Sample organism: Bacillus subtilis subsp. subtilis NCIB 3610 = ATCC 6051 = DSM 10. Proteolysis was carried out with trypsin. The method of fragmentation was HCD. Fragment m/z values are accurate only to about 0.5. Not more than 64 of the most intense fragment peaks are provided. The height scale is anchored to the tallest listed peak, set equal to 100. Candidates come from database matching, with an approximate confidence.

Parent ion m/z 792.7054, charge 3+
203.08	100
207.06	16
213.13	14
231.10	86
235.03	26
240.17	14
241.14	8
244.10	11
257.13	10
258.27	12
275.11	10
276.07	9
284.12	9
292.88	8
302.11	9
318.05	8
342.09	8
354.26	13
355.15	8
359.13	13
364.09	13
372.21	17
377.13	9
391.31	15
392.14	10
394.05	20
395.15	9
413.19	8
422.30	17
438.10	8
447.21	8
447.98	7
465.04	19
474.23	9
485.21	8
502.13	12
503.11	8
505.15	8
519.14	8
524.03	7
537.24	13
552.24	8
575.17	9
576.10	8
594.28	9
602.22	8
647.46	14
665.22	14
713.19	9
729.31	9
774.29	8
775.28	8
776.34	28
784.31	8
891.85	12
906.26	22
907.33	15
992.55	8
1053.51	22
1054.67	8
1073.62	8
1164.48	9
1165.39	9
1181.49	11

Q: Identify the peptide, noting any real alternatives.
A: TEYAETEQNEQFIQQDFKK
Assignment confidence: high

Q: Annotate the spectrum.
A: 275.11: y2 +KK, 422.30: y3 +F, 537.24: y4 +D, 665.22: y5 +Q, 906.26: y7 +IQ, 1053.51: y8 +F, 1181.49: y9 +Q, 891.85: y14^2, 1073.62: y17^2 +YAE, 231.10: b2 +TE, 394.05: b3 +Y, 465.04: b4 +A, 594.28: b5 +E, 257.13: y2-H2O, 519.14: y4-H2O, 775.28: y6-H2O, 1164.48: y9-NH3, 203.08: a2, 907.33: y7+i, 1054.67: y8+i

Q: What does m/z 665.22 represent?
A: m/z 665.22 = y5; the last 5 residues (QDFKK), charge 1+.